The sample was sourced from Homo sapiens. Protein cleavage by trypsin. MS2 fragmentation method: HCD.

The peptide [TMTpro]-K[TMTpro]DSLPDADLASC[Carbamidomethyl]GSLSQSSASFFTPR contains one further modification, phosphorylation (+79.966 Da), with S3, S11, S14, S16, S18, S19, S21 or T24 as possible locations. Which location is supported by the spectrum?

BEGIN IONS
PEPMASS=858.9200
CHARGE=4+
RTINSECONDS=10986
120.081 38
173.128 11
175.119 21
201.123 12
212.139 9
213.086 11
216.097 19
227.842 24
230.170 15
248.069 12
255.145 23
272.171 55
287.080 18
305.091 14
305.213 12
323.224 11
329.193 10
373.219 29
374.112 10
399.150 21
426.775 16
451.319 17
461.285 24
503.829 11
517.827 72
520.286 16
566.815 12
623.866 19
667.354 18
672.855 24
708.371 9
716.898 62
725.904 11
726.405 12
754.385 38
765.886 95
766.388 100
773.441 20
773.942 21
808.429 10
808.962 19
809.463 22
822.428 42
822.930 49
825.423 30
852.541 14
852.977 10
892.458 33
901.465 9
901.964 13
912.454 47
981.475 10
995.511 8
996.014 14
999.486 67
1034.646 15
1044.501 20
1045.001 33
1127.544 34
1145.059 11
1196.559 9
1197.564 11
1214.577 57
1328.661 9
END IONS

The modification is on S3: [TMTpro]-K[TMTpro]DS[Phospho]LPDADLASC[Carbamidomethyl]GSLSQSSASFFTPR. The evidence from b6 2+ at 672.855, b8 2+ at 765.886 and b9 2+ at 822.428 fits S3 and not S11. S3, not S14, is consistent with b6 2+ at 672.855, b8 2+ at 765.886 and b9 2+ at 822.428. ion(s): b8 2+ at 765.886, b9 2+ at 822.428 and y11 at 1214.577 | fits: S3 | does not fit: S16.

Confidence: 99%
Assignments: 766.388 is b8 2+ isotope, 765.886 is b8 2+, 517.827 is b4-H3PO4 2+, 999.486 is y9, 716.898 is b8-H3PO4 2+, 1214.577 is y11, 272.171 is y2, 822.930 is b9 2+ isotope, 912.454 is y8, 822.428 is b9 2+, 754.385 is y6, 120.081 is imm(F), 1127.544 is y10, 1045.001 is b14-H2O 2+ isotope, 892.458 is b11-H2O 2+, 825.423 is y7, 373.219 is y3, 461.285 is b3-H3PO4 2+, 672.855 is b6 2+, 255.145 is y2-NH3, 809.463 is b10-H3PO4 2+ isotope, 175.119 is y1, 773.942 is b9-H3PO4 2+ isotope, 399.150 is internal PDAD, 773.441 is b9-H3PO4 2+, 1044.501 is b14-H2O 2+, 808.962 is b10-H3PO4 2+, 216.097 is internal SQ, 623.866 is b6-H3PO4 2+, 667.354 is y5, 287.080 is internal SC[Carbamidomethyl]G-H2O, 426.775 is b2 2+, 520.286 is y4, 1034.646 is b4-H3PO4, 305.091 is internal SC[Carbamidomethyl]G, 852.541 is b2, 901.964 is b11 2+ isotope, 248.069 is internal SC[Carbamidomethyl], 305.213 is tag ion, 201.123 is internal SL, 566.815 is b4 2+, 1197.564 is y11-H2O isotope, 213.086 is internal PD, 1145.059 is b16-NH3 2+, 173.128 is internal SL-CO, 981.475 is b12 2+, 708.371 is b7 2+, 901.465 is b11 2+, 1196.559 is y11-H2O